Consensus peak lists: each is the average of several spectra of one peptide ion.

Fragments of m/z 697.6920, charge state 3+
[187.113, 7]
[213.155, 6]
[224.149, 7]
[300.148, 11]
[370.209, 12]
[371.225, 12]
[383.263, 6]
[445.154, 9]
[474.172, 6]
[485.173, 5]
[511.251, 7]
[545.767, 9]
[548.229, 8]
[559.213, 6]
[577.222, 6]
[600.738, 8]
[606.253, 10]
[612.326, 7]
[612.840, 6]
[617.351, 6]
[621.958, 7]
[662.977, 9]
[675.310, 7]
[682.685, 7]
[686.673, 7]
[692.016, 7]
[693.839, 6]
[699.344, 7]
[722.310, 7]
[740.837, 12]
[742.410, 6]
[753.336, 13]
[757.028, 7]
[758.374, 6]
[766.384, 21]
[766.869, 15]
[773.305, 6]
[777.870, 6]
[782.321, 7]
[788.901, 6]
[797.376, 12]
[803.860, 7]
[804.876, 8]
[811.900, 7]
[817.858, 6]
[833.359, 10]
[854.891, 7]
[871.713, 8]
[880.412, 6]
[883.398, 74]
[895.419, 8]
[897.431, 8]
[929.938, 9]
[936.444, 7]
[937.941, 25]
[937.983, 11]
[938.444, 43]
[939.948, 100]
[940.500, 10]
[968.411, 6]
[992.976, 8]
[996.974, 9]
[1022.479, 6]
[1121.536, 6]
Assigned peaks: 939.948 -> y17²⁺, 883.398 -> y16²⁺, 797.376 -> y14²⁺, 370.209 -> y3, 740.837 -> y13²⁺, 897.431 -> y8, 692.016 -> precursor-NH3³⁺, 612.326 -> y5, 854.891 -> y15²⁺, 675.310 -> y12²⁺, 213.155 -> b2, 1121.536 -> y10, 742.410 -> b7, 383.263 -> b4
Best hit: VIIGDIMIDHSGPMLETHL
Conf.: very high
Close rivals: none
Modifications: none; Molecular formula: C92H151N23O28S2; Cleavages seen: 10 of 18; Residues the ladder does not order: V1-I2, I8-D9, H10-S11, G12-M14, L15-E16, T17-L19

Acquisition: The sample material stems from Zea mays. The method of fragmentation was CID.